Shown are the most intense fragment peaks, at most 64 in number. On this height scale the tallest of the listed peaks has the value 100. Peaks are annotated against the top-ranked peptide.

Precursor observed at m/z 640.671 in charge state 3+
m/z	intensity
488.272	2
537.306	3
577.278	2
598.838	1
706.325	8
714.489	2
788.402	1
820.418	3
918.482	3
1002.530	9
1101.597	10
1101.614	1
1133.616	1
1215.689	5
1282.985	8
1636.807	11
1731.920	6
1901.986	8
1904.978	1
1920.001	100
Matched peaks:
mz,ion
577.28,y5
706.33,y6 +E
918.48,y8 +VL
1731.92,y14
788.40,b7
1002.53,b8 +K[hydroxyisobutyryl]
1101.60,b9 +V
598.84,b10-H2O^2
1920.00,precursor
Candidate: STM[Oxidation]KPVQK[hydroxyisobutyryl]VLEDSDLK
Confidence: 0.40
Observed mass: 1918.991 Da

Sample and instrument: The sample under study is from Mus musculus. Sample conditions: material: kidney. Enzyme: trypsin. Analysis was carried out on timsTOF Pro. Multiply charged fragments may be listed at their singly charged m/z, since the data were charge-deconvoluted.